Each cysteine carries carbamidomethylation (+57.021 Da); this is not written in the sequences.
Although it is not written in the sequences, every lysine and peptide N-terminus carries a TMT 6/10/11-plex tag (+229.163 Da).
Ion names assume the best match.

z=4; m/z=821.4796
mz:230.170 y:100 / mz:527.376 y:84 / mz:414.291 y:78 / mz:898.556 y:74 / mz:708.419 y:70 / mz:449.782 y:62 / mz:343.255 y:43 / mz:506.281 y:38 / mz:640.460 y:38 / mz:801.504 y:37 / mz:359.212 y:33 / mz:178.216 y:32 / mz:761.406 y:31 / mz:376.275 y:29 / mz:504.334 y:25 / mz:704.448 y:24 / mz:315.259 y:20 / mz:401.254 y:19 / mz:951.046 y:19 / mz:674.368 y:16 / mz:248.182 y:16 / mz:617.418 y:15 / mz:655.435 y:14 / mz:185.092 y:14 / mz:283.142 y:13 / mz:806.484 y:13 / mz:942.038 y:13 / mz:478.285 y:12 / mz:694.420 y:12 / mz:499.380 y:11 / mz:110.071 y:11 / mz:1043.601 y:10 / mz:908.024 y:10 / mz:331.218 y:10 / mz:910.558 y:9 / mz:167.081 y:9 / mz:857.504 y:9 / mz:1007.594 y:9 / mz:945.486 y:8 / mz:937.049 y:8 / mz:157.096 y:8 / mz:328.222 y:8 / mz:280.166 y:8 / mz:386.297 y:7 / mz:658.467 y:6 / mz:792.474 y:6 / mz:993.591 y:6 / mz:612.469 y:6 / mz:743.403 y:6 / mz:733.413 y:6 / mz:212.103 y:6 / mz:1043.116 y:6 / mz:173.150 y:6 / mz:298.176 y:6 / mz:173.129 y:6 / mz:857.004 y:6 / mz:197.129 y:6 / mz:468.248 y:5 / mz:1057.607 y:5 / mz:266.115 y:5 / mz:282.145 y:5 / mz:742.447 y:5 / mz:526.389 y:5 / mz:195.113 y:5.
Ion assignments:
376.275,y1+
504.334,y2+
617.418,y3+
704.448,y4+
801.504,y5+
401.254,y5++
898.556,y6+
449.782,y6++
742.447,y17+++
359.212,b1+
506.281,b2+
674.368,b4+
761.406,b5+
945.486,b7+
708.419,b9++
806.484,b11++
857.004,b12++
951.046,b14++
1007.594,b15++
942.038,b14-H2O++
331.218,a1+
478.285,a2+
733.413,a5+
157.096,internal SP-CO
167.081,internal SP-H2O
185.092,internal SP
195.113,internal PP
197.129,internal PV
280.166,internal PSI-H2O
282.145,internal PPS
298.176,internal PSI
655.435,internal PSIK
230.170,intact tag
857.504,b12++ isotope
Sequence: EFPASPSIKPVTTSLAQTAPPSLQK
ID confidence: almost certain, 99%
Elemental formula: C141[13C]12H251N32[15N]3O43
Precursor mass error: +1.5 ppm
Bonds covered: 17 of 24
Protein's organism: Mus musculus
Neutral mass: 3281.889 Da
Order not shown by the fragments: P3-A4, P6-S7, P10-V11, T13-S14, A16-A19

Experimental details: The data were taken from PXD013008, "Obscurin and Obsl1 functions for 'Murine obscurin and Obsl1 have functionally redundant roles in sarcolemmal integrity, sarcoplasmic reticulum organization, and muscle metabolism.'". The sample under study is from Mus musculus. Conditions of this sample: run type: fraction series; material: soleus muscle. Enzyme used for proteolysis: trypsin. Instrument = LTQ Orbitrap Elite; fragmentation = HCD.